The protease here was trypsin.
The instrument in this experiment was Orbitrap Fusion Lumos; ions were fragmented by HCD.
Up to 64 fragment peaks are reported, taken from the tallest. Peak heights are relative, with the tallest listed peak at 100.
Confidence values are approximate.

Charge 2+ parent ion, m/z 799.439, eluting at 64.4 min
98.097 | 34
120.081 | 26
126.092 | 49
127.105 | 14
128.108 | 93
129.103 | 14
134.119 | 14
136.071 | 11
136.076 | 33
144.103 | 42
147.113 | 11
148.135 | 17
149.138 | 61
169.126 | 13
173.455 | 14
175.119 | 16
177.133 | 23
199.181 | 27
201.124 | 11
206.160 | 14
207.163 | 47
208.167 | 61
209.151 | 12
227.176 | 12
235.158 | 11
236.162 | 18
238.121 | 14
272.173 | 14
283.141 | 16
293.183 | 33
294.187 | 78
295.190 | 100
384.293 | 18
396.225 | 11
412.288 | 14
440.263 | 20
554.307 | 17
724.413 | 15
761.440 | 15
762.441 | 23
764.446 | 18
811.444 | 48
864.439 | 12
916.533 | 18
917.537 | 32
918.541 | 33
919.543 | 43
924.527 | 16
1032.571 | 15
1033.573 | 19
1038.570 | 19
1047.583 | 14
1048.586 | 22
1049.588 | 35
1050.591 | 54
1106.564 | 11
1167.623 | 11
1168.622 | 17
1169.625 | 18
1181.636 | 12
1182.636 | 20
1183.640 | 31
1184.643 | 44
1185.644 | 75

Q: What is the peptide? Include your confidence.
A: {"LLGEFNLSGINPAPR": 0.99}

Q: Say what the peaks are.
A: 120.081 = Imm-F | 175.119 = y1 | 199.181 = a2 | 227.176 = b2 | 272.173 = y2 | 440.263 = y4 | 554.307 = y5 | 724.413 = y7 | 811.444 = y8 | 924.527 = y9 | 1038.570 = y10 | 1167.623 = y11-H2O | 1168.622 = y11-NH3 | 1169.625 = y11-NH3 isotope | 1185.644 = y11